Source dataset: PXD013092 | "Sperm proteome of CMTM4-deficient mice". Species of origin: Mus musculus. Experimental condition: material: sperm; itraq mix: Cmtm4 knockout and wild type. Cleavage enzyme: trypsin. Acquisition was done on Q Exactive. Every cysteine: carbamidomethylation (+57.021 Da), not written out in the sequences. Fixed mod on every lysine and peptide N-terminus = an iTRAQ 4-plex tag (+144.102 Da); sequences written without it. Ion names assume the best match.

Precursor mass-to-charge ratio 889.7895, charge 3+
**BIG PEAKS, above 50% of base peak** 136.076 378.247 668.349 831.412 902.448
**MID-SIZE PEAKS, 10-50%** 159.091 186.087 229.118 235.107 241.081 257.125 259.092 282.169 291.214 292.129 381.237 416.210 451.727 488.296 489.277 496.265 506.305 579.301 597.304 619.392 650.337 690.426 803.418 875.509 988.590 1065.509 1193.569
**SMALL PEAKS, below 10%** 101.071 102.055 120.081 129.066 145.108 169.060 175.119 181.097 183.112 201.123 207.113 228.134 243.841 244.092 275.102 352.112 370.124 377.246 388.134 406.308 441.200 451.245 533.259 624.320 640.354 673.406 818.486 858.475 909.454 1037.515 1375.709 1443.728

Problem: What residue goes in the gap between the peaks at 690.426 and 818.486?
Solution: gap=128.060; residue=glutamine (Q); residue mass=128.059

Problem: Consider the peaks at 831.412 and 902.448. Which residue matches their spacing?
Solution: That is a gap of 71.036, so it matches alanine (A) (residue mass 71.037).

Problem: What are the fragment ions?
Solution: 291.214 (y1), 378.247 (y2), 506.305 (y3), 619.392 (y4), 690.426 (y5), 818.486 (y6), 875.509 (y7), 988.590 (y8), 1375.709 (y11), 282.169 (b1), 381.237 (b2), 496.265 (b3), 597.304 (b4), 668.349 (b5), 831.412 (b6), 416.210 (b6²⁺), 902.448 (b7), 451.727 (b7²⁺), 1065.509 (b8), 533.259 (b8²⁺), 1193.569 (b9), 488.296 (y3-H2O), 489.277 (y3-NH3), 673.406 (y5-NH3), 858.475 (y7-NH3), 579.301 (b4-H2O), 650.337 (b5-H2O), 640.354 (a5), 803.418 (a6), 1037.515 (a8), 186.087 (GQ internal), 201.123 (VE-CO internal), 207.113 (AY-CO internal), 228.134 (QV internal), 229.118 (VE internal), 235.107 (AY internal), 241.081 (EE-H2O internal), 257.125 (GQA internal), 259.092 (EE internal), 292.129 (YQ internal), 370.124 (EEE-H2O internal), 388.134 (EEE internal), 101.071 (imm(Q)), 102.055 (imm(E)), 136.076 (imm(Y)), 145.108 (intact tag)

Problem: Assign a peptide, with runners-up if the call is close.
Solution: HVDTAYAYQVEEEIGQAIQSK - 0.99

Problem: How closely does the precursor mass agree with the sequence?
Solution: The m/z should be 889.7883 in theory, so the error is +1.3 ppm.

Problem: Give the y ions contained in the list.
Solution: y1, y2, y3, y4, y5, y6, y7, y8 and y11.

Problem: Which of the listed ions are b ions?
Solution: b1, b2, b3, b4, b5, b6, b7, b8 and b9.